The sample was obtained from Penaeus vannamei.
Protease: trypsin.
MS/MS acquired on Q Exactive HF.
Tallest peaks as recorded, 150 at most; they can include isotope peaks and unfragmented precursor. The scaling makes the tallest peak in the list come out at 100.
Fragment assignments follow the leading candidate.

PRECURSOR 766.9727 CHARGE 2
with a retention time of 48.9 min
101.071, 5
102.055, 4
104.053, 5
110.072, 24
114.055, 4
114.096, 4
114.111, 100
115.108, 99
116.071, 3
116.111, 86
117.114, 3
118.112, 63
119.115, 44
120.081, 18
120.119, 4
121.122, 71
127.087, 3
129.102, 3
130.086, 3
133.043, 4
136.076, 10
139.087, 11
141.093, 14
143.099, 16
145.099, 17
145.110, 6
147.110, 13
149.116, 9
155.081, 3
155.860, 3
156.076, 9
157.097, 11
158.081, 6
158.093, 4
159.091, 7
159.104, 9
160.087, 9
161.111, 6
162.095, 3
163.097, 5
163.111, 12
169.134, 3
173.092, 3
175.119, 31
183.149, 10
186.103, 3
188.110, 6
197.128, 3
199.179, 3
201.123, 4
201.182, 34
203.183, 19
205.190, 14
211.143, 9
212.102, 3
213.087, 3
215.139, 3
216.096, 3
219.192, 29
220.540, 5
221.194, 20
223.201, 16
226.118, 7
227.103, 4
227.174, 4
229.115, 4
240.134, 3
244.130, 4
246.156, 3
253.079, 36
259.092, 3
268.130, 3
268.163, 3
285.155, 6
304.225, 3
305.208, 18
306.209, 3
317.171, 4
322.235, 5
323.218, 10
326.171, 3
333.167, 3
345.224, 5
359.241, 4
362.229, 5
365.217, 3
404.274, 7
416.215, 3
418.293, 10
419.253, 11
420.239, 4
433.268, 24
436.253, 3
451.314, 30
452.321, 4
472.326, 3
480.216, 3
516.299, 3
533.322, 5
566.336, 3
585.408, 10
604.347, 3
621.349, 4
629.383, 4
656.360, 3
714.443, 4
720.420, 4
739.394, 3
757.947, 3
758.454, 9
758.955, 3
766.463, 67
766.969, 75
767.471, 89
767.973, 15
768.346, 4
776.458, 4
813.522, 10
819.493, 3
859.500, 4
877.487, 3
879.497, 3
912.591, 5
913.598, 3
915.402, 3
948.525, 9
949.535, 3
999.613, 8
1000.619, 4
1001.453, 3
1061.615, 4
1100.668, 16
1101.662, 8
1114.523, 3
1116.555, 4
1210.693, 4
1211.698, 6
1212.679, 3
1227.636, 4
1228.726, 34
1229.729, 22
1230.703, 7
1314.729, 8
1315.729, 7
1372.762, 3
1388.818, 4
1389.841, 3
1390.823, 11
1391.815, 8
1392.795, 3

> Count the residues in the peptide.
The peptide is 11 residues long.

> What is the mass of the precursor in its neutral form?
1531.931 Da, found by subtracting 1.00728 from the m/z and multiplying the difference by 2.

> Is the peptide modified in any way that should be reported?
Yes. The peptide carries the following: an iTRAQ 8-plex tag on the N-terminus.

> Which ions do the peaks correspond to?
[(175.119, "y1"), (246.156, "y2"), (359.241, "y3"), (472.326, "y4"), (585.408, "y5"), (714.443, "y6"), (813.522, "y7"), (912.591, "y8"), (999.613, "y9"), (1100.668, "y10"), (433.268, "b1"), (621.349, "b3"), (720.420, "b4"), (819.493, "b5"), (948.525, "b6"), (1061.615, "b7"), (158.093, "y1-NH3"), (758.454, "precursor-NH3 2+"), (766.969, "precursor 2+"), (101.071, "imm. Q"), (102.055, "imm. E"), (114.111, "tag reporter"), (115.108, "tag reporter"), (116.111, "tag reporter"), (117.114, "tag reporter"), (118.112, "tag reporter"), (119.115, "tag reporter"), (120.119, "tag reporter"), (121.122, "tag reporter"), (758.955, "precursor-NH3 2+ iso1"), (767.471, "precursor 2+ iso1"), (767.973, "precursor 2+ iso2"), (913.598, "y8 iso1"), (949.535, "b6 iso1"), (1000.619, "y9 iso1")]

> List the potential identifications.
(+304.21)-QTSVVEIIIAR
Probability correct: 99%

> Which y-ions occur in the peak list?
y1, y2, y3, y4, y5, y6, y7, y8, y9 and y10.

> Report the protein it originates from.
Unconventional myosin-IXa-like (C7M84_003461, A0A3R7QG62), residues 1715 to 1725.

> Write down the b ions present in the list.
b1, b3, b4, b5, b6 and b7.

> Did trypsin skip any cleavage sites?
No site was missed.